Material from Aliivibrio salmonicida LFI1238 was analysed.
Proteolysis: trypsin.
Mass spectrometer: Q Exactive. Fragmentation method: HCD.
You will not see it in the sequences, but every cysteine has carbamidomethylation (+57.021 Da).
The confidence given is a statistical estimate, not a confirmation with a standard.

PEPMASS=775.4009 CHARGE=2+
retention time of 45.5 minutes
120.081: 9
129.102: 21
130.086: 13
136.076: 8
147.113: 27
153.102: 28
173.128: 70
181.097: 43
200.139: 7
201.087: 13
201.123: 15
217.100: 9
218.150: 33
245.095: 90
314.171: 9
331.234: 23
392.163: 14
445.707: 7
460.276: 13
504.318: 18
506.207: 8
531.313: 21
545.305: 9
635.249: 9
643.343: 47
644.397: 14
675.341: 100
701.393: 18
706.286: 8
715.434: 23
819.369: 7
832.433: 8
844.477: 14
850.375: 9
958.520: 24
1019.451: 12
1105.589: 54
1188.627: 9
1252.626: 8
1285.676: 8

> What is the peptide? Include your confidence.
TVPM(+15.99)FNEALAELAK
Chance of being right: 0.99

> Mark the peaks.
{"imm F": 120.08, "y1-H2O": 129.10, "y1-NH3": 130.09, "y1": 147.11, "a2": 173.13, "y2-H2O": 200.14, "EA internal": 201.09, "b2": 201.12, "PM(+15.99)-CO internal": 217.10, "y2": 218.15, "PM(+15.99) internal": 245.10, "EAL internal": 314.17, "y3": 331.23, "PM(+15.99)F internal": 392.16, "y4": 460.28, "PM(+15.99)FN internal": 506.21, "y5": 531.31, "PM(+15.99)FNE internal": 635.25, "y12-CH4SO++": 643.34, "y6": 644.40, "y12++": 675.34, "PM(+15.99)FNEA internal": 706.29, "y7": 715.43, "y8": 844.48, "y9": 958.52, "y10": 1105.59, "y11-CH4SO": 1188.63, "y11": 1252.63, "y12-CH4SO": 1285.68}

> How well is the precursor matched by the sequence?
Taking 775.4002 as the calculated m/z, the error equals +0.9 ppm.